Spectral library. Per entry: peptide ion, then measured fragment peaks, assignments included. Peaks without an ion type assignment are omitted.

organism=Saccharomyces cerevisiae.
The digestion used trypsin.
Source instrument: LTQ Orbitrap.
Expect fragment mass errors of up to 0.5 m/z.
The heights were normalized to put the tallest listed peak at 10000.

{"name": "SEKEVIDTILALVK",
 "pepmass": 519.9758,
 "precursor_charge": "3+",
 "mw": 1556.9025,
 "masses": [217.2, 246.3, 329.0, 343.9, 359.4, 379.2, 401.5, 430.4, 431.4, 436.9, 452.0, 499.5, 508.5, 543.4, 544.5, 565.0, 573.3, 574.4, 600.8, 656.5, 671.8, 686.3, 706.6, 757.6, 758.7, 801.4, 872.4, 902.4, 1015.6],
 "heights": [601, 605, 1161, 1573, 980, 745, 1830, 3459, 1315, 1436, 3115, 5859, 9678, 10000, 4822, 1646, 3230, 1211, 921, 2617, 1111, 2727, 2201, 1300, 704, 920, 1437, 1313, 872],
 "assignment": ["b2", "y2", "y6(2+)", "b6(2+)", "y3", "y7(2+)", "b7(2+)", "y4", "y4+i", "y8(2+)", "b8(2+)", "b9-18(2+)", "b9(2+)", "y5", "y5+i", "b10(2+)", "b5", "b5+i", "b11(2+)", "y6", "y12(2+)", "b6", "b13(2+)", "y7", "y7+i", "b7", "y8", "b8", "b9"]}
Probability correct: 0.99